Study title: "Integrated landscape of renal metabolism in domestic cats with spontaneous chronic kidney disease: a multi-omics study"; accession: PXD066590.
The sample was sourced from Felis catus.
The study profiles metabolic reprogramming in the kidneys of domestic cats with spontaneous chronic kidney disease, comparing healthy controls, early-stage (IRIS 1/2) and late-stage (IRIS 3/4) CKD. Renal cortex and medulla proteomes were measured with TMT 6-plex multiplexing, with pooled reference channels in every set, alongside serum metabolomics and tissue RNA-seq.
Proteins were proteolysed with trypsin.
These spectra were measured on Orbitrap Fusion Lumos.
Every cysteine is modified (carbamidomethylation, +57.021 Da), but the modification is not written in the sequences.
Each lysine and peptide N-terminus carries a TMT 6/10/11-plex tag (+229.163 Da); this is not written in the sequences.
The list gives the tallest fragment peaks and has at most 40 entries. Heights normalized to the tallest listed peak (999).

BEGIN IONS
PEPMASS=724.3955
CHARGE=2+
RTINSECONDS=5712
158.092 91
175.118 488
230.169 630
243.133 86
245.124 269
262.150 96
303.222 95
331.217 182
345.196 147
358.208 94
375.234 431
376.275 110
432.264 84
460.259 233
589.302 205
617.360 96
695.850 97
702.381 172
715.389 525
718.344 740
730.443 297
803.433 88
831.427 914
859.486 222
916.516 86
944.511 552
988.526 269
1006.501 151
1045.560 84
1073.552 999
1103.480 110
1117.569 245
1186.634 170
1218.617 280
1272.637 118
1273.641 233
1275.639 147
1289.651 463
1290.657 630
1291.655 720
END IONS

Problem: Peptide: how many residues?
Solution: Peptide length = 10 residues.

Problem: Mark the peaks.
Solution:
175.118	y(1)
262.150	y(2)
375.234	y(3)
617.360	y(5)
730.443	y(6)
859.486	y(7)
988.526	y(8)
1117.569	y(9)
331.217	b(1)
460.259	b(2)
589.302	b(3)
718.344	b(4)
831.427	b(5)
944.511	b(6)
1073.552	b(7)
1186.634	b(8)
158.092	y(1)-NH3
245.124	y(2)-NH3
358.208	y(3)-NH3
303.222	a(1)
432.264	a(2)
803.433	a(5)
916.516	a(6)
1045.560	a(7)
715.389	parent-H2O++
243.133	int(EL)
230.169	intact tag

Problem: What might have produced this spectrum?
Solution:
* TEEELLEISR (confident)

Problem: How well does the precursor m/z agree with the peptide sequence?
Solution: The mass error is -0.3 ppm, as the calculated m/z is 724.3957.